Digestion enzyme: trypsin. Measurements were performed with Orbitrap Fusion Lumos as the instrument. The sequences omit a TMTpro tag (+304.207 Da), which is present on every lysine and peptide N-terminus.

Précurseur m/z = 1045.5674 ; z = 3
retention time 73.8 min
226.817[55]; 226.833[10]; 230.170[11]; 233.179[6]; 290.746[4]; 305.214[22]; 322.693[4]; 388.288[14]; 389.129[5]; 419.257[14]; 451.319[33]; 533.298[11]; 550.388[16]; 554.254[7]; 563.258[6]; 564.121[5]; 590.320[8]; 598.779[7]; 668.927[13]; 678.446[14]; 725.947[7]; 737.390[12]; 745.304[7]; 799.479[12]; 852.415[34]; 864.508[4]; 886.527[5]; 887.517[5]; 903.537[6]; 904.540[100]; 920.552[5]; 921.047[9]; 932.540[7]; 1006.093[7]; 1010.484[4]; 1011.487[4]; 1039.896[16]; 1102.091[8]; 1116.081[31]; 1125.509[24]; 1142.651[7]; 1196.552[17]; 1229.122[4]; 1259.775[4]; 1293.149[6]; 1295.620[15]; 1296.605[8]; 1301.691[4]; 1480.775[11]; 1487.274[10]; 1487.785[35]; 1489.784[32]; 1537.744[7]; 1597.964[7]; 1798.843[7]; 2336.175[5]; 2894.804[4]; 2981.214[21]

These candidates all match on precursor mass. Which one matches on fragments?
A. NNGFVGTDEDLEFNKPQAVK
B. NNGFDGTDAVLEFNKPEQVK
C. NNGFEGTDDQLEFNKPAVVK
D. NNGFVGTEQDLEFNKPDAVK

Answer: B
Matches among the b and y ions: 8 for A, 24 for B, 8 for C and 8 for D.

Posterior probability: 0.99
Peak labels: 451.319: y1, 550.388: y2, 678.446: y3, 904.540: y5, 668.927: y6++, 725.947: y7++, 1597.964: y8, 799.479: y8++, 920.552: y10++, 1301.691: y18++, 419.257: b1, 533.298: b2, 590.320: b3, 737.390: b4, 852.415: b5, 1010.484: b7, 1125.509: b8, 1196.552: b9, 1295.620: b10, 1537.744: b12, 1798.843: b14, 1116.081: b15++, 1229.122: b17++, 1293.149: b18++, 886.527: y5-H2O, 887.517: y5-NH3, 1039.896: precursor-NH3+++, 389.129: int DGTD, 305.214: whole tag, 921.047: y10++ M+1, 1011.487: b7 M+1